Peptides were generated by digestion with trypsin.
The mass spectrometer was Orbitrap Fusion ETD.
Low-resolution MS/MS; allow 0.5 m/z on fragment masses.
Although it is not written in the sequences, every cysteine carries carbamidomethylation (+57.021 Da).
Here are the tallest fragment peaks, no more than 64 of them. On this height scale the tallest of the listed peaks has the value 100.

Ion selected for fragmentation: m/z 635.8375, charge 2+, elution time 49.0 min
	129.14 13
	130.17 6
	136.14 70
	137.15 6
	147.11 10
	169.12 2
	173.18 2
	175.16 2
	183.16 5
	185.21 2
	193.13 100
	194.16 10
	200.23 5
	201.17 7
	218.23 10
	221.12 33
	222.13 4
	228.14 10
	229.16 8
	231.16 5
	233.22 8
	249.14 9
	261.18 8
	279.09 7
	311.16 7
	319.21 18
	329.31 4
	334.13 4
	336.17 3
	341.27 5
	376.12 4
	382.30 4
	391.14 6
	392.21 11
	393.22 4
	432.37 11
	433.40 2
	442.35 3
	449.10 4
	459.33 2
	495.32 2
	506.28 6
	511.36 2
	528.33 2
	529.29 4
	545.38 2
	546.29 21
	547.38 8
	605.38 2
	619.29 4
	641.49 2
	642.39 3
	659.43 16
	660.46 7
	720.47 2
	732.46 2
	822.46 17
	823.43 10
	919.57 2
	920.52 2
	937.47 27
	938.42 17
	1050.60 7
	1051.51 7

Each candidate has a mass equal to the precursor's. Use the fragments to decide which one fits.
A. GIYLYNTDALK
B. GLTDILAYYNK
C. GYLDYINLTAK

Answer: C
The matched b and y ions number 4 for A, 4 for B and 12 for C.

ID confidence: very strong
Interpreted peaks: 129.14 -> y1-H2O | 136.14 -> imm. Y | 147.11 -> y1 | 193.13 -> a2 | 200.23 -> y2-H2O | 201.17 -> y2-NH3 | 218.23 -> y2 | 221.12 -> b2 | 319.21 -> y3 | 334.13 -> b3 | 432.37 -> y4 | 433.40 -> y4 isotope | 449.10 -> b4 | 528.33 -> y5-H2O | 529.29 -> y5-NH3 | 546.29 -> y5 | 547.38 -> y5 isotope | 641.49 -> y6-H2O | 642.39 -> y6-NH3 | 659.43 -> y6 | 660.46 -> y6 isotope | 822.46 -> y7 | 823.43 -> y7 isotope | 919.57 -> y8-H2O | 920.52 -> y8-NH3 | 937.47 -> y8 | 938.42 -> y8 isotope | 1050.60 -> y9